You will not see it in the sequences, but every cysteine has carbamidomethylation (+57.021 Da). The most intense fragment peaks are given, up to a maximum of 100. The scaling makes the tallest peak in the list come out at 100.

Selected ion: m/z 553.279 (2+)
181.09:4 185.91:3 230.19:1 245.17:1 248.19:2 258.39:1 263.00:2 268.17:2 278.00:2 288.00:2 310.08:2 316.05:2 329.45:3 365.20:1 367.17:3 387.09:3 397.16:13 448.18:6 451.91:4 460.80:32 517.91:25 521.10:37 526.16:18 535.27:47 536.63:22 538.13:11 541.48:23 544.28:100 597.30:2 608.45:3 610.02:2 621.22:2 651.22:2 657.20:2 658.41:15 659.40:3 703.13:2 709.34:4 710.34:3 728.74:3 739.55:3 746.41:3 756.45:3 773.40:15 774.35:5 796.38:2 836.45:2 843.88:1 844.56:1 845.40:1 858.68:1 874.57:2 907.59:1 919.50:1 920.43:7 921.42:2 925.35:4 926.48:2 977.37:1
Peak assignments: 181.09 -> y1, 185.91 -> b2, 316.05 -> b3-NH3, 387.09 -> y6++, 397.16 -> y3, 448.18 -> b4, 460.80 -> y7++, 517.91 -> y8++, 526.16 -> y4, 544.28 -> parent-H2O++, 658.41 -> y5, 659.40 -> y5 13C, 709.34 -> b6, 773.40 -> y6, 774.35 -> y6 13C, 796.38 -> b7, 920.43 -> y7, 921.42 -> y7 13C, 925.35 -> b8, 926.48 -> b8 13C
Proposed peptide: ANFDK(+4.03)ESER(+6.02), 0.99
Monoisotopic mass: 1104.5445 Da | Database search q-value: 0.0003 | From protein: Importin subunit beta-1 (KPNB1, Q14974) | Location: 207-215 | Stretches of unproven order: none

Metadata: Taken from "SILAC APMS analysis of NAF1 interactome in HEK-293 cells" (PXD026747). Sample: Homo sapiens. Sample conditions: strain: Flp-In T-REx 293; material: cells; time: 3 h induction. The protease here was trypsin. Mass spectrometer: LTQ Orbitrap Elite. Fragment tolerance: 0.5 m/z.